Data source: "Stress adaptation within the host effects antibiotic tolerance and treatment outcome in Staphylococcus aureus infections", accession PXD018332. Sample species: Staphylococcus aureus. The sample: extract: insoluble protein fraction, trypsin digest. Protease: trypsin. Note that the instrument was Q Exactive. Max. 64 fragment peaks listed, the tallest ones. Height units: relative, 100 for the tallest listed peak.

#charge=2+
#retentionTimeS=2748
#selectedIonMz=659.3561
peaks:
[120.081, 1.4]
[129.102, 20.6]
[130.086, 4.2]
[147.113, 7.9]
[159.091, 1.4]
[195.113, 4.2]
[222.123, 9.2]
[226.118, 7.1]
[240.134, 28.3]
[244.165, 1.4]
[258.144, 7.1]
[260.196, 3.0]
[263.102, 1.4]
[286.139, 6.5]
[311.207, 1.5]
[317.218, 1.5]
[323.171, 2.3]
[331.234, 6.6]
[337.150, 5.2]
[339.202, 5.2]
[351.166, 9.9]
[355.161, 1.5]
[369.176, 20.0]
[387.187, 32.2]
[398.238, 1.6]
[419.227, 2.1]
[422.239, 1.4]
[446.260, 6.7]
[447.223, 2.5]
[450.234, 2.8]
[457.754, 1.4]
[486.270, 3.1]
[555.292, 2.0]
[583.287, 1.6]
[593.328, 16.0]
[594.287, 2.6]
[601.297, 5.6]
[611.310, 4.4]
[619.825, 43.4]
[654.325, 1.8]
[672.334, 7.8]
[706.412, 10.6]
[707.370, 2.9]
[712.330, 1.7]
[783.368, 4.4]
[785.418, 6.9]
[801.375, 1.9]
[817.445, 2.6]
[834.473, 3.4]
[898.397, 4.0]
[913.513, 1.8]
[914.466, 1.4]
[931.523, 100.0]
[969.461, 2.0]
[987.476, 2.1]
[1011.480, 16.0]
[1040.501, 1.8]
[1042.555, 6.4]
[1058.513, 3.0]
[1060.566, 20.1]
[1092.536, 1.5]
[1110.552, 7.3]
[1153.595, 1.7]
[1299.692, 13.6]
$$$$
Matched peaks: {"120.081": "imm(F)", "129.102": "y(1)-H2O", "130.086": "y(1)-NH3", "147.113": "y(1)", "226.118": "internal-PQ", "240.134": "b(2)-H2O", "258.144": "b(2)", "260.196": "y(2)", "263.102": "internal-FD", "331.234": "y(3)", "337.150": "internal-EPQ-H2O", "339.202": "internal-PQI", "355.161": "internal-EPQ", "369.176": "b(3)-H2O", "387.187": "b(3)", "446.260": "y(4)", "447.223": "internal-IFDA", "457.754": "y(8)-NH3^2", "486.270": "internal-PQIF", "593.328": "y(5)", "594.287": "b(5)-H2O", "601.297": "internal-PQIFD", "672.334": "internal-PQIFDA", "706.412": "y(6)", "707.370": "b(6)-H2O", "817.445": "y(7)-NH3", "834.473": "y(7)", "913.513": "y(8)-H2O", "931.523": "y(8)", "969.461": "b(8)-H2O", "987.476": "b(8)", "1040.501": "b(9)-H2O", "1042.555": "y(9)-H2O", "1058.513": "b(9)", "1060.566": "y(9)", "1153.595": "b(10)-H2O"}
Rank 1: EKEPQIFDAIK
ID confidence: firm
Theoretical neutral mass: 1316.6976 Da
Precursor error: +0.0 ppm
Share of listed intensity explained: 69%
Cleavages seen: 9 of 10